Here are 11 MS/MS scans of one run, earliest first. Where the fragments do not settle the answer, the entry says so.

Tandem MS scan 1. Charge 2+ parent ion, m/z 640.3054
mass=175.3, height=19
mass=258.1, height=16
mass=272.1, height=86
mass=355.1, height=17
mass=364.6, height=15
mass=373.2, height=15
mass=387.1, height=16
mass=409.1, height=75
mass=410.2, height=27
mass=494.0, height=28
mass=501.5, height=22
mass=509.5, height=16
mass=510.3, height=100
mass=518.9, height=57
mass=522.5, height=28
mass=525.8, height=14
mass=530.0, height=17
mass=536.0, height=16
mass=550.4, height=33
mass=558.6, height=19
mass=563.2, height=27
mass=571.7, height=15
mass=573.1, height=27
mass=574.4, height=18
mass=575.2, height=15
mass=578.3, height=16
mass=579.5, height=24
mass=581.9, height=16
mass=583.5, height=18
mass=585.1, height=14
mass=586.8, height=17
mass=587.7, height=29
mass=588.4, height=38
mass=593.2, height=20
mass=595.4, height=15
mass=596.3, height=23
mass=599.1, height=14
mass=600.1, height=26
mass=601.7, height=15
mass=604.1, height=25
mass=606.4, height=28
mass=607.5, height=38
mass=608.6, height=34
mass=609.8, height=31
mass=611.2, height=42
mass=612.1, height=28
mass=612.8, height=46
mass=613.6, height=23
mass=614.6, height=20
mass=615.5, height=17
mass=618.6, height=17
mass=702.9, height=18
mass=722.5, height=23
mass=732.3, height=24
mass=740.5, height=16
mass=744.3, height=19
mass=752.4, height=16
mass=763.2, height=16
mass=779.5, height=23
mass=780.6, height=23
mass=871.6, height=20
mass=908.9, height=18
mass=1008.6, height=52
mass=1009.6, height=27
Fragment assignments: y1 +R 175.3, y2 +P 272.1, y3 +H 409.1, y4 +I 522.5, y6 +EQ 779.5, y8^2+ +QE 518.9, b7 871.6, b8 +H 1008.6, b3-NH3 355.1, y3 isotope 410.2, b8 isotope 1009.6
Leading candidate: [+57.0215]-ADQEEQIHPR (tentative, 55%); AD[+57.0215]QEEQIHPR (doubtful, 10%)
The peaks do not settle the modification site.

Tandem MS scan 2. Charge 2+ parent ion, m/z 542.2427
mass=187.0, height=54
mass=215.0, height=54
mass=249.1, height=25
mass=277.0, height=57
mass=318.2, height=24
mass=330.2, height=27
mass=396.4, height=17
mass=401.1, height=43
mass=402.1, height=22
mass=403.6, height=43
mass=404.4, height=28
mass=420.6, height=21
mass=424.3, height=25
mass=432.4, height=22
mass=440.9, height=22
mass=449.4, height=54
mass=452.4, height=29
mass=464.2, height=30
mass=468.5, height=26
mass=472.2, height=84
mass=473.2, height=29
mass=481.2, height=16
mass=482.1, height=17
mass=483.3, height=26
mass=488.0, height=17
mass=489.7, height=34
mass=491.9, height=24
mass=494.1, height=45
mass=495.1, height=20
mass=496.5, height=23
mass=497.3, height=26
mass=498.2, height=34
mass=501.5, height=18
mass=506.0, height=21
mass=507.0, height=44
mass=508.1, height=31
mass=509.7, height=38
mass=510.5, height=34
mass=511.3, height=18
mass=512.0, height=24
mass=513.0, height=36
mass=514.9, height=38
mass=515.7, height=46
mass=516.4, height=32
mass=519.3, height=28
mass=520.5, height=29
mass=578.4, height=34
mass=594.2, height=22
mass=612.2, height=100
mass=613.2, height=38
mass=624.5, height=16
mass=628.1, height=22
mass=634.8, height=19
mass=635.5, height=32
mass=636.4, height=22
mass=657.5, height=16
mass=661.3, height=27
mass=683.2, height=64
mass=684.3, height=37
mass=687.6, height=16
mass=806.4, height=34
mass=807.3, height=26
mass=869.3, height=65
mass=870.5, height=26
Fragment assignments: y4 612.2, y5 +A 683.2, y7 +DA 869.3, b2 +DV 215.0, b4 +DA 401.1, b5 +A 472.2, a2 187.0, b5 isotope 473.2, y4 isotope 613.2, y5 isotope 684.3, y7 isotope 870.5
Leading candidate: DVDAAYM[+57.0215]NK (tentative, 55%); DVDAAYMNK[+57.0215] (doubtful, 10%)
The peaks do not settle the modification site.

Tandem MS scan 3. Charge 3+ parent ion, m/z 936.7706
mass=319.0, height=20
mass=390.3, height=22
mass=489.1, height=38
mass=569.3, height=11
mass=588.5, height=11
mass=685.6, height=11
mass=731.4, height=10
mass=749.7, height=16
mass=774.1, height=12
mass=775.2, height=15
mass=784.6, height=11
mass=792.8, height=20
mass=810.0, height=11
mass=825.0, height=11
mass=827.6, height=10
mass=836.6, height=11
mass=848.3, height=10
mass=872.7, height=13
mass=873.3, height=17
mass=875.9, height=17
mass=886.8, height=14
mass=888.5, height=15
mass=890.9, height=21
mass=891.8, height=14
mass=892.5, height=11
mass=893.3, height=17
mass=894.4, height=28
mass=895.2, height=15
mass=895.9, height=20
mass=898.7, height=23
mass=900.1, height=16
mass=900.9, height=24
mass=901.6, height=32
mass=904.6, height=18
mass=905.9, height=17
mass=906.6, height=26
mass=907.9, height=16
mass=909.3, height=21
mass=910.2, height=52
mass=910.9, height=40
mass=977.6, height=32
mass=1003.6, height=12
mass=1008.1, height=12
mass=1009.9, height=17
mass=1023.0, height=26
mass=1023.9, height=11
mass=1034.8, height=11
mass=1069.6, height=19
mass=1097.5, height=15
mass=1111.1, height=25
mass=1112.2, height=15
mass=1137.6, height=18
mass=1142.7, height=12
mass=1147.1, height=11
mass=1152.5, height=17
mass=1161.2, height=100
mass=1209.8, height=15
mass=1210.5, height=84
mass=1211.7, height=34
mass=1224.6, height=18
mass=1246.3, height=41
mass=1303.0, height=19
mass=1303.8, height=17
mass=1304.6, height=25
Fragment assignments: y4 390.3, y5 +V 489.1, y6 +V 588.5, y10 977.6, y11 +C[+57.0215] 1137.6, y12 +S 1224.6, y18^2+ 905.9, y23^2+ 1142.7, b11 1069.6, b15^2+ 749.7, b16^2+ +S 792.8, b17^2+ +S 836.6, b20^2+ +C[+57.0215]SS 1003.6, b22^2+ +NT 1111.1, b24^2+ +VV 1210.5, b17-H2O^2+ 827.6
Leading candidate: THSQAASLTTAEDLASSC[+57.0215]SSNTVVAN[+0.9840]GK (fairly confident, 90%)

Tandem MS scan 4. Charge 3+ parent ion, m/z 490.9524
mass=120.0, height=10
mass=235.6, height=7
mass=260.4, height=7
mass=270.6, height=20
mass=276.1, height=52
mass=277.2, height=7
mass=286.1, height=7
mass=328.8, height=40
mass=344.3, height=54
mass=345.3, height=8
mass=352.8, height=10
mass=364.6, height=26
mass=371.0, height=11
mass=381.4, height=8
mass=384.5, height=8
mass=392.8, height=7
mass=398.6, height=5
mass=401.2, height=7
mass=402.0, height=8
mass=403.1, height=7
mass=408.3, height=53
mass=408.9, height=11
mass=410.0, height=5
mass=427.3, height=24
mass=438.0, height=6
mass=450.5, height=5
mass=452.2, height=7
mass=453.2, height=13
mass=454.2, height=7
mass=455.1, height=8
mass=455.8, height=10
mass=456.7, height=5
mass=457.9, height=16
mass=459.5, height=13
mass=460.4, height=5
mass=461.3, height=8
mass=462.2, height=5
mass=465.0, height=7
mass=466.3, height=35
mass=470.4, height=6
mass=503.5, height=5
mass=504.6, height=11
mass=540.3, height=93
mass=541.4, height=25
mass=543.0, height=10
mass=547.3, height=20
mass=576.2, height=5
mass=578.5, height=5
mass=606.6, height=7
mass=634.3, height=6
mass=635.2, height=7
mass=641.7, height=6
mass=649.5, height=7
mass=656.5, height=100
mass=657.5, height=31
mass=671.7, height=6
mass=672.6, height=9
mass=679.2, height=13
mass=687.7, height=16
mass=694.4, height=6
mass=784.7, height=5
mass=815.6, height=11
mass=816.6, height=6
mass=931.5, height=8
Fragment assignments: y2 +LK 260.4, y6 656.5, y6^2+ 328.8, y7 +Q 784.7, y7^2+ 392.8, y8 +F 931.5, y8^2+ 466.3, b3 +[+57.0215]-RNV 427.3, b4 +I 540.3, b4^2+ 270.6, b5 +F 687.7, b5^2+ 344.3, b6 +Q 815.6, b6^2+ 408.3, b10^2+ 606.6, immonium F 120.0, b4 isotope 541.4, y6 isotope 657.5, b6 isotope 816.6
Leading candidate: [+57.0215]-RNVIFQPVAELK (leaning, 70%)

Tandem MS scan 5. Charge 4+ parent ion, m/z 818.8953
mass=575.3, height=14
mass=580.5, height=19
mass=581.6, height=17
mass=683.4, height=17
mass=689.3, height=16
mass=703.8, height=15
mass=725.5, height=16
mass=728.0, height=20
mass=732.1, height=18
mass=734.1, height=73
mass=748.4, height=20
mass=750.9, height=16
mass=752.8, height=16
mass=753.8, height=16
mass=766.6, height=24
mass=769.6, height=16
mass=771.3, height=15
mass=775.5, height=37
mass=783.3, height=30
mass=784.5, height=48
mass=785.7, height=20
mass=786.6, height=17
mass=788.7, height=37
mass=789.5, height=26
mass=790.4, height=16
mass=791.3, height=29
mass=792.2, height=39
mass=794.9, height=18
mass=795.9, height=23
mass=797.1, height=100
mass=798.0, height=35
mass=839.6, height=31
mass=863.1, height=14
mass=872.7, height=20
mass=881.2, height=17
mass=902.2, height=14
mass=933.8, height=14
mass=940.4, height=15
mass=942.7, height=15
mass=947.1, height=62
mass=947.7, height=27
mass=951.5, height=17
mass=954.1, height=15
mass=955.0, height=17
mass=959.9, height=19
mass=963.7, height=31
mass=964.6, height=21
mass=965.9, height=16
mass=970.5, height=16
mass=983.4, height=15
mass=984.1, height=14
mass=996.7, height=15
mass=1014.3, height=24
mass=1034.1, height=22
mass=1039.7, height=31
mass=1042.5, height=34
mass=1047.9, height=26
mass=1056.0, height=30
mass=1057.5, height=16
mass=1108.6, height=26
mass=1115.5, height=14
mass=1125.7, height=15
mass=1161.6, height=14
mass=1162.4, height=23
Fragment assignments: y14^2+ 839.6, y24^3+ 947.1, b8 951.5, b16^2+ 954.1, b18^2+ +GF 1056.0, b20^2+ +PN 1161.6
Leading candidate: RFEPC[+57.0215]SSSYLPLRPSEGFPNYC[+57.0215]TPPRR via the M+2 peak (doubtful, 30%)

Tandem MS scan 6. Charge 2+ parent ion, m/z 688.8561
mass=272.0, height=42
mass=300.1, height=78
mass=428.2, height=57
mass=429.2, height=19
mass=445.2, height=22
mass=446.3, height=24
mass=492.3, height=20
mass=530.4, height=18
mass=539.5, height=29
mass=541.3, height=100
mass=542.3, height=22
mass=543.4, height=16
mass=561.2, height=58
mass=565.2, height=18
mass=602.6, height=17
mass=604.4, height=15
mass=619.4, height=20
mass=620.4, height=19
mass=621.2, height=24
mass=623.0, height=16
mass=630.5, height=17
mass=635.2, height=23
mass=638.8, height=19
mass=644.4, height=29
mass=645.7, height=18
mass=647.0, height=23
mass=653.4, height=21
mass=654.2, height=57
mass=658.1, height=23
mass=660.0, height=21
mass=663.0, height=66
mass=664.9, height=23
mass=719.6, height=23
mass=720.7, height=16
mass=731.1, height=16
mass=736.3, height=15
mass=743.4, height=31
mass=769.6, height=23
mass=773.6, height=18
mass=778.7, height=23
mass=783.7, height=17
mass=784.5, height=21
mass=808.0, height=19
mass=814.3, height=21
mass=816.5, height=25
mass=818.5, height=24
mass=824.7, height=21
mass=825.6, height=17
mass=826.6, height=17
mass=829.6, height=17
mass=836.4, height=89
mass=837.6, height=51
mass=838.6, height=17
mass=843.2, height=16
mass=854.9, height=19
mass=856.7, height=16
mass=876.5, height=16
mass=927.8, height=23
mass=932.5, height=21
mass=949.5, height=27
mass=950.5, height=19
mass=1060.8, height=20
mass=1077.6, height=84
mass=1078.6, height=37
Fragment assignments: y4 446.3, y5 +D 561.2, y7 +FQ 836.4, y8 +L 949.5, y9 +Q 1077.6, y9^2+ 539.5, b2 +[+57.0215]-LE 300.1, b3 +Q 428.2, b4 +L 541.3, b6 +FQ 816.5, y8-NH3 932.5, b4 isotope 542.3, y7 isotope 837.6, y8 isotope 950.5, y9 isotope 1078.6
Leading candidate: [+57.0215]-LEQLFQDEVAK (leaning, 70%)

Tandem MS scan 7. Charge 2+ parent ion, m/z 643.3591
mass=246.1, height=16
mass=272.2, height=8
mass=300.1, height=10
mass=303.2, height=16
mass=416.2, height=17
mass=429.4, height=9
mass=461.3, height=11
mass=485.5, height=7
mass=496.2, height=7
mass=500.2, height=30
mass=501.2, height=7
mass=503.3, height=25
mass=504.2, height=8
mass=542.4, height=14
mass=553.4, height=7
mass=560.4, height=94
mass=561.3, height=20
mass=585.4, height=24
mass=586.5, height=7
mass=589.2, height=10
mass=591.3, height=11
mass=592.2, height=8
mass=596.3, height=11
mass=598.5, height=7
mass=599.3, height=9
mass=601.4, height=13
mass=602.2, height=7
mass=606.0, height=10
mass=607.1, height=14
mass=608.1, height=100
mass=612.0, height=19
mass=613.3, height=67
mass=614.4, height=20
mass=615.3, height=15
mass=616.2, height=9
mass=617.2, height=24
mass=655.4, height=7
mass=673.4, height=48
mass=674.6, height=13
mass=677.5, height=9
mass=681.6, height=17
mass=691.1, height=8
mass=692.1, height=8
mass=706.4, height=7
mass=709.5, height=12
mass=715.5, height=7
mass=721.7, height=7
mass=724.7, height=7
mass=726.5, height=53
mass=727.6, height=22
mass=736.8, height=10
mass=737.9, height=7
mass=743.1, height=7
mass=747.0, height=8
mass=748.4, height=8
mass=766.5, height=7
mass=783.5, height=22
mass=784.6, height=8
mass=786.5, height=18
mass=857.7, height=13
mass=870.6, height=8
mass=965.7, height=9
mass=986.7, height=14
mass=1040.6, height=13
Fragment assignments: y2 +AR 246.1, y3 +G 303.2, y4 +I 416.2, y5 +S 503.3, y6 +G 560.4, y7 +L 673.4, y8 +I 786.5, y9 +A 857.7, b2 +[+57.0215]-LE 300.1, b4 +EA 500.2, b5 +I 613.3, b6 +L 726.5, b7 +G 783.5, b8 +S 870.6, b10 +IG 1040.6, y7-H2O 655.4, a2 272.2, a5 585.4, y9^2+ or b3 429.4, b4 isotope 501.2, y5 isotope 504.2, y6 isotope 561.3, b5 isotope 614.4, y7 isotope 674.6, b6 isotope 727.6, b7 isotope 784.6
Leading candidate: [+57.0215]-LEEAILGSIGAR (leaning, 70%)

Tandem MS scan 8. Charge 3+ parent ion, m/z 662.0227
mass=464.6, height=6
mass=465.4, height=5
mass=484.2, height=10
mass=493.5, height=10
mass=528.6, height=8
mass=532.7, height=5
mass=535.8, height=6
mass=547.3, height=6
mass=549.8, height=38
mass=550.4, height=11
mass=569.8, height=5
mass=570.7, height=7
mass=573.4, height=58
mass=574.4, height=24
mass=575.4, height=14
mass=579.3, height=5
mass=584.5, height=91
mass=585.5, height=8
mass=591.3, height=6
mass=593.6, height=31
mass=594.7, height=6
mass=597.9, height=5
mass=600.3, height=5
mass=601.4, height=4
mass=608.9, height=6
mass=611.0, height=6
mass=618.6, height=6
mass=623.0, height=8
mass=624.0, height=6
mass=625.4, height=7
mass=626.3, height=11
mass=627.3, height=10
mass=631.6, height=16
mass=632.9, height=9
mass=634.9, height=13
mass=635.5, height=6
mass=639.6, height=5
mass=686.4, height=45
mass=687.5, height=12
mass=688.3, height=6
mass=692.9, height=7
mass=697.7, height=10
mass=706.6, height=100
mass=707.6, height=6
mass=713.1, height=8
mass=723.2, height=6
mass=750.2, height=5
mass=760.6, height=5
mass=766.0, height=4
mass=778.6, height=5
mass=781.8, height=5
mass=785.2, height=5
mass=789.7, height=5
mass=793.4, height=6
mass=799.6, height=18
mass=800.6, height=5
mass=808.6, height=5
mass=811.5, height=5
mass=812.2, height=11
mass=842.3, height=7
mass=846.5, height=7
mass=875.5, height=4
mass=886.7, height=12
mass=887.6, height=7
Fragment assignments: y5 573.4, y6 +L 686.4, y7 +L 799.6, y8 +S 886.7, b8^2+ 493.5, b9^2+ +L 549.8, b10^2+ +S 593.6, b12^2+ +LL 706.6, b10-H2O^2+ 584.5, y5 isotope 574.4, y6 isotope 687.5, y7 isotope 800.6, y8 isotope 887.6
Leading candidate: [+57.0215]-C[+57.0215]RPDQLTGLSLLPLSEK (tentative, 60%); C[+57.0215]RPD[+57.0215]QLTGLSLLPLSEK (doubtful, 5%)
The peaks do not settle the modification site.

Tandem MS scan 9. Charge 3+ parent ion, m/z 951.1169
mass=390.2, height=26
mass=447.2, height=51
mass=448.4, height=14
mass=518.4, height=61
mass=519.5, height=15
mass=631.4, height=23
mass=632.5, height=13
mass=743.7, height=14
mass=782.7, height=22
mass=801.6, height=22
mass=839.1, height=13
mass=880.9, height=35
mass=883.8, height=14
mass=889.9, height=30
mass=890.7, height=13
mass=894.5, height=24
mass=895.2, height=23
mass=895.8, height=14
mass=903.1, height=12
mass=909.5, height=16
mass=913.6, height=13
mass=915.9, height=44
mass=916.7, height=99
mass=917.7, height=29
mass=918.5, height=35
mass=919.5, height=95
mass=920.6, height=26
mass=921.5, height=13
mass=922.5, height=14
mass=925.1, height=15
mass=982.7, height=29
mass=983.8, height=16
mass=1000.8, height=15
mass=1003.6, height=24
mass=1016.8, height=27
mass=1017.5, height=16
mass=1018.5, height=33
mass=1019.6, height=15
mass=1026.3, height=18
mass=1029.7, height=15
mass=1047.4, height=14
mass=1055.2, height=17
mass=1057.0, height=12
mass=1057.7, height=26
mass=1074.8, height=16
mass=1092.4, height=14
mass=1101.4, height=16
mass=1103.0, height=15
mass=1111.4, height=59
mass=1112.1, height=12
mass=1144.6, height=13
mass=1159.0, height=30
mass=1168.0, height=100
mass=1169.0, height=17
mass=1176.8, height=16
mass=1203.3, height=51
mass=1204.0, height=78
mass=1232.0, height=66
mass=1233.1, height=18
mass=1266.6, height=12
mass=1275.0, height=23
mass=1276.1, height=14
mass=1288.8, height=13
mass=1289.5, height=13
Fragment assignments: none
Leading candidate: no reliable match

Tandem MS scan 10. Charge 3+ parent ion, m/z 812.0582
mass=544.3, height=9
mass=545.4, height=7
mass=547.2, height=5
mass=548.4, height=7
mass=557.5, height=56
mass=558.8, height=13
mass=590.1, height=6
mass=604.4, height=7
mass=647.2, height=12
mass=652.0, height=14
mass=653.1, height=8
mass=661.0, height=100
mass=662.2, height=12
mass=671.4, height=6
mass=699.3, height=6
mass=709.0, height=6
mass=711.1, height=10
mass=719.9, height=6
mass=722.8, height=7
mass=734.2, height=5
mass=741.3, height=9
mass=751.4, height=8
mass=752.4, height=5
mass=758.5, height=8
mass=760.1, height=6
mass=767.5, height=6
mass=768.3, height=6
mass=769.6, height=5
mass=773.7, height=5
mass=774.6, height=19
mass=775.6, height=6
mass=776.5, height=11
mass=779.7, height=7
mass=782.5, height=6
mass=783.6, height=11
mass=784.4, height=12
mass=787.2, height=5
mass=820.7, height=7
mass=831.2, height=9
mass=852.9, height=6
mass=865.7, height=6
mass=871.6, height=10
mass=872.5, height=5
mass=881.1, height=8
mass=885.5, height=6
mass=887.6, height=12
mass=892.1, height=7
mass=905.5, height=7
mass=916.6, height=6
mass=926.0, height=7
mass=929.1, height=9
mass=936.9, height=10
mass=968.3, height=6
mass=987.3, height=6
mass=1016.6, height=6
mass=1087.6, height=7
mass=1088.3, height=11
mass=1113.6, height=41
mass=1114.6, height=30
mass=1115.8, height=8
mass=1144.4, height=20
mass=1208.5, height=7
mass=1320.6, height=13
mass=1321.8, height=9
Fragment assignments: y5 544.3, y7 +TE 774.6, y8 +L 887.6, y9 +E 1016.6, y10 +P 1113.6, y10^2+ 557.5, b10^2+ 604.4, b11 +L 1320.6, b11^2+ 661.0, b19^2+ 1087.6, b11-H2O^2+ 652.0, y7 isotope 775.6, y10 isotope 1114.6, b11 isotope 1321.8
Leading candidate: QQADFDDLC[+57.0215]NLPELTEGNLLK via the M+1 peak (fairly confident, 90%)

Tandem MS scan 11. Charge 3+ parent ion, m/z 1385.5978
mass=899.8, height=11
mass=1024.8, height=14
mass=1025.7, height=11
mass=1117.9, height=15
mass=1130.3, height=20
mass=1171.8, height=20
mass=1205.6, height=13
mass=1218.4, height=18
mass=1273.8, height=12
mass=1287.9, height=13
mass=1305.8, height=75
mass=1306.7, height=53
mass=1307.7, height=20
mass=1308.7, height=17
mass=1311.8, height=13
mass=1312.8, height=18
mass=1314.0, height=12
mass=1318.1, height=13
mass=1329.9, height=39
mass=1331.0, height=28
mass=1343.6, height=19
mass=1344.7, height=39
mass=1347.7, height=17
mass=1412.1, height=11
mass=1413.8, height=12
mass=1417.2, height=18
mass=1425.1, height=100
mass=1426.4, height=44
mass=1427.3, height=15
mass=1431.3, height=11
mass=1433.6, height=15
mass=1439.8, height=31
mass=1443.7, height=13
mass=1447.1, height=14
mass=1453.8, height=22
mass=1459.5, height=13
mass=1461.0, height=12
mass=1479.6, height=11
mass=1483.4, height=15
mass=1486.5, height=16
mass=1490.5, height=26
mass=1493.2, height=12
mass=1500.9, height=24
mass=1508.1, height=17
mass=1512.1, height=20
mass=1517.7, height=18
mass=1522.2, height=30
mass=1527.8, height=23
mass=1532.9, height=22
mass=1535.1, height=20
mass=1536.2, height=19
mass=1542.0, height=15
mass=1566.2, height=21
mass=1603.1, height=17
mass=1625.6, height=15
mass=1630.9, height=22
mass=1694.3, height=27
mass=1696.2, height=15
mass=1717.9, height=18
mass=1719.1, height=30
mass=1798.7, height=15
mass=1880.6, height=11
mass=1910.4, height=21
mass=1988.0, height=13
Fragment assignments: y10 1024.8, y11 +F 1171.8, y13 +GT 1329.9, y14 +M 1461.0, y16 +EE 1719.1, y25^2+ 1425.1, b13 1305.8, b22^2+ 1218.4, y13-NH3 1312.8, b23-H2O^2+ 1273.8, y23^2+ or y13-H2O 1311.8, b16 or y30^2+ 1717.9, y10 isotope 1025.7, b13 isotope 1306.7, y13 isotope 1331.0
Leading candidate: SGSGSIDDDRDSLPEWC[+57.0215]LEDAEEEMGTFDSSGAFLSLK via the M+2 peak (tentative, 60%)

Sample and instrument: Sample species: Homo sapiens. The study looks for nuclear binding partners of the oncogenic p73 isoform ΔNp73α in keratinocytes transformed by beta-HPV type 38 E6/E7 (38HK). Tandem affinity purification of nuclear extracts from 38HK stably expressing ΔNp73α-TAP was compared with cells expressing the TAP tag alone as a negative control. Conditions of this sample: strain: 38HK (HPV38 E6/E7-transformed keratinocytes); material: nuclear protein extract; extract: tandem affinity purification (IgG then calmodulin). The digesting enzyme was trypsin. Fragmentation by CID; spectra measured on LTQ Orbitrap Elite. Expect fragment mass errors of up to 0.5 m/z.